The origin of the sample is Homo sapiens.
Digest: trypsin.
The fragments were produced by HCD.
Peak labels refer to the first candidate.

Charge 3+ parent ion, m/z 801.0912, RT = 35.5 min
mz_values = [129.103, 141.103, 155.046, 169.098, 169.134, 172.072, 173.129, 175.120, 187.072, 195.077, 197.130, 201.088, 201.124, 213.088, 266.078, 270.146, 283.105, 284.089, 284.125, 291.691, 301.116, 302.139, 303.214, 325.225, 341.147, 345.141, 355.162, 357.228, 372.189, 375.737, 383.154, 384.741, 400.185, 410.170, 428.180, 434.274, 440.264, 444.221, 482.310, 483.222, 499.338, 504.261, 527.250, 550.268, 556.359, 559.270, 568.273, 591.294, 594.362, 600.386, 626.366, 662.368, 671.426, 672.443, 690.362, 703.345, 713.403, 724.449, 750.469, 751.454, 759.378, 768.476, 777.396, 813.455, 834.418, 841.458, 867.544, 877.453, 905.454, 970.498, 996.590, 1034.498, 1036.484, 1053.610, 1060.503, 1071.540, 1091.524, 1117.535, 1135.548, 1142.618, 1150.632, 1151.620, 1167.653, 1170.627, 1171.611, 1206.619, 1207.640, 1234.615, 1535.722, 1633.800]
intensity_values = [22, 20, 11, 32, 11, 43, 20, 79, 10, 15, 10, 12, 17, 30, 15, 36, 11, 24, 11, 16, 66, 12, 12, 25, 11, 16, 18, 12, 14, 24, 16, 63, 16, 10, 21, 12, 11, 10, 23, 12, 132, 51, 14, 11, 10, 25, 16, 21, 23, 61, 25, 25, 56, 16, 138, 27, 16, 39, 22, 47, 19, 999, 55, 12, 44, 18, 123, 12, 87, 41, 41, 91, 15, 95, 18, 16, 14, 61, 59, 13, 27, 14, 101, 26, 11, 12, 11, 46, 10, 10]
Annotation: 141.103 -> internal PA-CO | 169.098 -> internal PA | 169.134 -> internal VP-CO | 172.072 -> internal NG | 173.129 -> internal SL-CO | 175.120 -> y1 | 187.072 -> internal GE | 197.130 -> internal VP | 201.088 -> internal AE | 201.124 -> internal SL | 270.146 -> internal PAT | 283.105 -> internal NGE-H2O | 291.691 -> y5-H2O++ | 301.116 -> internal NGE | 303.214 -> y2 | 325.225 -> internal PVK | 345.141 -> internal SGAE | 357.228 -> b3 | 372.189 -> internal TVNG | 375.737 -> y7-H2O++ | 384.741 -> y7++ | 400.185 -> internal VNGE | 434.274 -> y8++ | 440.264 -> b4-CH4SO | 444.221 -> b9-H2O++ | 482.310 -> y4-NH3 | 499.338 -> y4 | 504.261 -> b4 | 559.270 -> b11-H2O++ | 568.273 -> b11++ | 591.294 -> b5 | 594.362 -> internal PATPVK | 600.386 -> y5 | 626.366 -> b6-CH4SO | 662.368 -> a6 | 671.426 -> y6 | 690.362 -> b6 | 703.345 -> b14++ | 750.469 -> y7-H2O | 751.454 -> y7-NH3 | 759.378 -> b7-H2O | 768.476 -> y7 | 777.396 -> b7 | 834.418 -> b8 | 841.458 -> b9-CH4SO | 867.544 -> y8 | 905.454 -> b9 | 970.498 -> b10-CH4SO | 996.590 -> y9 | 1034.498 -> b10 | 1053.610 -> y10 | 1117.535 -> b11-H2O | 1135.548 -> b11 | 1150.632 -> y11-NH3 | 1167.653 -> y11 | 1206.619 -> a12 | 1234.615 -> b12 | 1633.800 -> b16
Possible identities:
1. RSLM(ox)SVSGAETVNGEVPATPVKR (confidence 99%)
Modified residues: oxidation on M4
Molecular formula: C100H173N31O35S
Monoisotopic mass: 2400.2431 Da
Mass error: +3.6 ppm
Cleavages seen: 19 of 22
Protein's organism: Homo sapiens
Measured neutral mass: 2400.252 Da